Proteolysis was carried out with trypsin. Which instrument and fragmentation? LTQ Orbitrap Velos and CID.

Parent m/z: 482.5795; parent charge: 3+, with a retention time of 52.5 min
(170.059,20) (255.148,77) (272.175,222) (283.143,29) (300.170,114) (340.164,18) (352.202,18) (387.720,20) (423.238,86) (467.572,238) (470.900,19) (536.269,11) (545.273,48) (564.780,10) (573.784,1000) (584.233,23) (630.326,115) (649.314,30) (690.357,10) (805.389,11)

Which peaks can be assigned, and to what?
mz,ion
352.202,y6++
387.720,y7++
423.238,y8++
545.273,y10++
573.784,y11++
630.326,y12++
300.170,b2
536.269,y10-H2O++
564.780,y11-H2O++
584.233,b5-NH3
272.175,a2

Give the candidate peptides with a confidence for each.
1. WIGEN[Deamidated]AAADKIEK (prob. 0.95)

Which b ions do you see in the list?
b2.

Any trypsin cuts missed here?
The number of missed sites is 1: after K10.

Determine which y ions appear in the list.
y6, y7, y8, y10, y11 and y12.

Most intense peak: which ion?
You are looking at y11++ at m/z 573.784, which corresponds to the last 11 residues (GENAAADKIEK), charge 2+.